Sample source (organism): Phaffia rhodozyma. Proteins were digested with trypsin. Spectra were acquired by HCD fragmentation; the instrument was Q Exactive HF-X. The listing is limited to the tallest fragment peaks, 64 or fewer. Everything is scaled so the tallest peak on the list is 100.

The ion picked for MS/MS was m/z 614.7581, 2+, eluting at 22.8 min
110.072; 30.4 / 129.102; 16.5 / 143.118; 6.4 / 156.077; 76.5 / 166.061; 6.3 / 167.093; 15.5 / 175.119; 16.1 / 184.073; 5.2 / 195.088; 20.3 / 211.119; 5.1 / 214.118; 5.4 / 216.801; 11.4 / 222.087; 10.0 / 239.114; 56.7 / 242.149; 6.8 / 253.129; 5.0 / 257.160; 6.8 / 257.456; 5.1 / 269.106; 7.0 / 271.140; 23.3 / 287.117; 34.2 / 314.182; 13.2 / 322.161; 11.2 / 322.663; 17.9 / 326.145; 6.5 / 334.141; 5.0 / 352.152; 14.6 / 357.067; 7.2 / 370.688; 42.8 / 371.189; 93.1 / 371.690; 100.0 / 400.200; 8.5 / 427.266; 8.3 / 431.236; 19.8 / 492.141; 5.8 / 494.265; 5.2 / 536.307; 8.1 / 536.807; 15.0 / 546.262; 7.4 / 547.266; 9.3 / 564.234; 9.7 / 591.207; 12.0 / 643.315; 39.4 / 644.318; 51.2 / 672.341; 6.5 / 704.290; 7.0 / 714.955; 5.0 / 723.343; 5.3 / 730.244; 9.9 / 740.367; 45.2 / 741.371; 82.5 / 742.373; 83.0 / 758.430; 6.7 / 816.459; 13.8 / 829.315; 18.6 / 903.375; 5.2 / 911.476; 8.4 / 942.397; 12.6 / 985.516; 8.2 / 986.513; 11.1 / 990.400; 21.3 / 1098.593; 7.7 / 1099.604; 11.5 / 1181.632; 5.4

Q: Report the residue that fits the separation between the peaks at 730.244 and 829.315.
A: Difference 99.071, in line with valine (V) (residue mass 99.068).

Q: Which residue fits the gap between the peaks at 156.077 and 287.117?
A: Gap of 131.040 observed, consistent with residue mass 131.040 for methionine (M).

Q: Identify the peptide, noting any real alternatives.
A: THSDC(+57.02)EVIMH, probability 99%

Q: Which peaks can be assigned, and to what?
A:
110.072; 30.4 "imm(H)" / 129.102; 16.5 "?" / 143.118; 6.4 "?" / 156.077; 76.5 "y(1)" / 166.061; 6.3 "?" / 167.093; 15.5 "?" / 175.119; 16.1 "?" / 184.073; 5.2 "?" / 195.088; 20.3 "?" / 211.119; 5.1 "a(2)" / 214.118; 5.4 "?" / 216.801; 11.4 "?" / 222.087; 10.0 "?" / 239.114; 56.7 "b(2)" / 242.149; 6.8 "?" / 253.129; 5.0 "?" / 257.160; 6.8 "?" / 257.456; 5.1 "?" / 269.106; 7.0 "y(2)-H2O" / 271.140; 23.3 "?" / 287.117; 34.2 "y(2)" / 314.182; 13.2 "?" / 322.161; 11.2 "?" / 322.663; 17.9 "?" / 326.145; 6.5 "b(3)" / 334.141; 5.0 "?" / 352.152; 14.6 "?" / 357.067; 7.2 "?" / 370.688; 42.8 "?" / 371.189; 93.1 "?" / 371.690; 100.0 "?" / 400.200; 8.5 "y(3)" / 427.266; 8.3 "?" / 431.236; 19.8 "?" / 492.141; 5.8 "int(SDC(+57.02)E)" / 494.265; 5.2 "?" / 536.307; 8.1 "?" / 536.807; 15.0 "?" / 546.262; 7.4 "?" / 547.266; 9.3 "?" / 564.234; 9.7 "y(9)++" / 591.207; 12.0 "?" / 643.315; 39.4 "?" / 644.318; 51.2 "?" / 672.341; 6.5 "?" / 704.290; 7.0 "?" / 714.955; 5.0 "?" / 723.343; 5.3 "?" / 730.244; 9.9 "b(6)" / 740.367; 45.2 "?" / 741.371; 82.5 "?" / 742.373; 83.0 "?" / 758.430; 6.7 "?" / 816.459; 13.8 "?" / 829.315; 18.6 "b(7)" / 903.375; 5.2 "y(7)" / 911.476; 8.4 "?" / 942.397; 12.6 "b(8)" / 985.516; 8.2 "?" / 986.513; 11.1 "?" / 990.400; 21.3 "y(8)" / 1098.593; 7.7 "?" / 1099.604; 11.5 "?" / 1181.632; 5.4 "?"

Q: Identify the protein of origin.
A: asparagine synthase (glutamine-hydrolyzing) (A0A0F7SJB0), residues 96 to 105.

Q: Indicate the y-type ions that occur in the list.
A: y1, y2, y3, y7, y8 and y9.

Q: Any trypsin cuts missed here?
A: No missed sites.